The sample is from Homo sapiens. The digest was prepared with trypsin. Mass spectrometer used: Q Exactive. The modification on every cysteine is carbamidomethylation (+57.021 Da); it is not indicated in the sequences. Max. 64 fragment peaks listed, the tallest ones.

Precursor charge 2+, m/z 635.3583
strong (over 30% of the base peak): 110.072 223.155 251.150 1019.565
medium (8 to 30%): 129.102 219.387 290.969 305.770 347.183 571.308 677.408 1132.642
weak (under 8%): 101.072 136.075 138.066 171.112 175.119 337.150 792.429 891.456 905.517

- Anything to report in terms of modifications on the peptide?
  No.

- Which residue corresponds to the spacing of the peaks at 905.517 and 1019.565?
  Observed difference: 114.048. Matching residue: asparagine (N). Residue mass: 114.043.

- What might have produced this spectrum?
  - HINIDQFVRK (confident)

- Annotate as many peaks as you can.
  101.072 = Imm-Q, 110.072 = Imm-H, 129.102 = y1-H2O, 223.155 = a2, 251.150 = b2, 347.183 = b3-H2O, 677.408 = y5, 792.429 = y6, 905.517 = y7, 1019.565 = y8, 1132.642 = y9